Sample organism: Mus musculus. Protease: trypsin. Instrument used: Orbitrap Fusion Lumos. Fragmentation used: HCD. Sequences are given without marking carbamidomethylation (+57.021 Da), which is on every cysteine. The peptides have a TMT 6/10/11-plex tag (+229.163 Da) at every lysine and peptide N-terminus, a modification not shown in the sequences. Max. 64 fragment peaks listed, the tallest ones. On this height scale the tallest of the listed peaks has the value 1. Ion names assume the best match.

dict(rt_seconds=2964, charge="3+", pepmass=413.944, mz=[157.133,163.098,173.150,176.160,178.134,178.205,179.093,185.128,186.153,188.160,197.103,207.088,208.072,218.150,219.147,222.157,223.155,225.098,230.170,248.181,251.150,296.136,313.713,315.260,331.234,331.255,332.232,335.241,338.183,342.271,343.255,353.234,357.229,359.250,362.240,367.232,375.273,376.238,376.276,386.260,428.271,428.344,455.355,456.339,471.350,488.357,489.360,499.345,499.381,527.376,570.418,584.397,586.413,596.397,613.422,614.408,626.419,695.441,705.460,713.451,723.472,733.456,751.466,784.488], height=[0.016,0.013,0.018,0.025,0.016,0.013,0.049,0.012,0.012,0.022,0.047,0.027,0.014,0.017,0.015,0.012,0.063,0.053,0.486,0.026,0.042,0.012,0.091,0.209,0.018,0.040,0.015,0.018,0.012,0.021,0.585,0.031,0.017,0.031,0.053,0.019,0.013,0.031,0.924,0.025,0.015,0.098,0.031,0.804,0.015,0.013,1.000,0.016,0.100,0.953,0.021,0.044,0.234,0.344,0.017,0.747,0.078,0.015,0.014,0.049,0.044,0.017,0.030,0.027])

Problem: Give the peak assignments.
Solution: 376.276 is y_1 +K, 489.360 is y_2 +L, 626.419 is y_3 +H, 313.713 is y_3++, 713.451 is y_4 +S, 357.229 is y_4++, 784.488 is y_5 +A, 343.255 is b_1 +L, 456.339 is b_2 +L, 527.376 is b_3 +A, 614.408 is b_4 +S, 751.466 is b_5 +H, 376.238 is b_5++, 359.250 is y_1-NH3, 471.350 is y_2-H2O, 695.441 is y_4-H2O, 596.397 is b_4-H2O, 733.456 is b_5-H2O, 367.232 is b_5-H2O++, 315.260 is a_1, 428.344 is a_2, 499.381 is a_3, 586.413 is a_4, 723.472 is a_5, 157.133 is int. LA-CO, 185.128 is int. LA, 197.103 is int. SH-CO, 207.088 is int. SH-H2O, 223.155 is int. HL-CO, 225.098 is int. SH, 251.150 is int. HL, 296.136 is int. ASH, 338.183 is int. SHL, 230.170 is whole tag

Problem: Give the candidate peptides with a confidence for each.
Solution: LLASHLK (high, 99%)

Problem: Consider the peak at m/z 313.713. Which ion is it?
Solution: m/z 313.713 is labelled y_3++, which refers to the last 3 residues (HLK), charge 2+.

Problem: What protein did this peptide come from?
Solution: Adenine phosphoribosyltransferase (Aprt, P08030), residues 45 to 51.

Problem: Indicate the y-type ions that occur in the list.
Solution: y1, y2, y3, y4 and y5.

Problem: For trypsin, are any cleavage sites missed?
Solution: No missed cleavages.